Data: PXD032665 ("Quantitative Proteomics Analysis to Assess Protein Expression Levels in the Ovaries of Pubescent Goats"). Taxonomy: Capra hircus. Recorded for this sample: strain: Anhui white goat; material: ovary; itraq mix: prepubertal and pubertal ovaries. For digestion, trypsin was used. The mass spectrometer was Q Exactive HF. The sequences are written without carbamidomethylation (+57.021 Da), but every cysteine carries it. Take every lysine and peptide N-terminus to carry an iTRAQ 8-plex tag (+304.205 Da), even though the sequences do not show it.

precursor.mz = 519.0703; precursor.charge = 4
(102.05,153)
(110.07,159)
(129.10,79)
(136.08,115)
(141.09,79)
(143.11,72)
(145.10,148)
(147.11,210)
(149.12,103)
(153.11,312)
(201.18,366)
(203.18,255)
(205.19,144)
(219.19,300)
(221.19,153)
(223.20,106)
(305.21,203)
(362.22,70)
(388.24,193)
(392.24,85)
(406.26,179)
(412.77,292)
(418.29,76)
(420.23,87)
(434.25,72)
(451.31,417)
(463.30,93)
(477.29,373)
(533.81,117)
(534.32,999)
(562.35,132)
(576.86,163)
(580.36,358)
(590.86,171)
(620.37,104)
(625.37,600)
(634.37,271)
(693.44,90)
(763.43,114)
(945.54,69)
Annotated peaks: 102.05 -> immonium E, 305.21 -> cleaved tag, 392.24 -> b1, 412.77 -> b2(2+), 451.31 -> y1, 477.29 -> b3(2+), 534.32 -> b4(2+), 562.35 -> y2-H2O, 580.36 -> y2, 590.86 -> b5(2+), 625.37 -> y8(2+), 634.37 -> b6(2+), 693.44 -> y3
Putative peptide: SKENISLLEK
P(correct): 99%
Monoisotopic mass: 2072.2609 Da; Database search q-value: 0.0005; Protein match: Early endosome antigen 1 (EEA1, A0A452FJ03); Position in protein: 576-585; Species: Capra hircus; Residues the ladder does not order: none